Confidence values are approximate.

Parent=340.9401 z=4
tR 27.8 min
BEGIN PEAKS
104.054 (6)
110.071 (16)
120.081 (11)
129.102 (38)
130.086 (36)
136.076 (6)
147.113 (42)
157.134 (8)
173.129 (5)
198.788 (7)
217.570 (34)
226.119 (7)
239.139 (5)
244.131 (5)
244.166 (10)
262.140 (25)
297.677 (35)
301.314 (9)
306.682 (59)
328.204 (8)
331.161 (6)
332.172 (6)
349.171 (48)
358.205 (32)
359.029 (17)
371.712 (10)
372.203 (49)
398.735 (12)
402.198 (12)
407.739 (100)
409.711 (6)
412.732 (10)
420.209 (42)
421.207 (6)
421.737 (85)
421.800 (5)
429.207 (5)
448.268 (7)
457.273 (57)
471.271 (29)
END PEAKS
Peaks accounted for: 147.113 = y1 +K; 262.140 = y2 +D; 349.171 = y3 +S; 420.209 = y4 +A; 306.682 = b5²⁺; 372.203 = b6²⁺ +M; 421.737 = b7²⁺ +V; 471.271 = b8²⁺ +V; 129.102 = y1-H2O; 130.086 = y1-NH3; 244.131 = y2-H2O; 331.161 = y3-H2O; 402.198 = y4-H2O; 297.677 = b5-H2O²⁺; 412.732 = b7-H2O²⁺; 104.054 = M immonium
Possible sequences:
1) ERLGRMVVASDK (99%)
Mods: none
Calculated mass: 1359.7293 Da
Precursor error: +1.5 ppm
Observed mass: 1359.731 Da

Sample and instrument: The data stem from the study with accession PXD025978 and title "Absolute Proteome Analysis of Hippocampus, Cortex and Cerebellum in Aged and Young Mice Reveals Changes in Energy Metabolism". The specimen is from Mus musculus. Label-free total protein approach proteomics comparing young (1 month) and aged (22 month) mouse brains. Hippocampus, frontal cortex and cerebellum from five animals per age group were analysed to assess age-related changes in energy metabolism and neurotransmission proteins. The sample: strain: C57BL/10J; extract: SDS lysate, MED FASP LysC and trypsin digest. Protease used: trypsin. Setup: Q Exactive HF, HCD.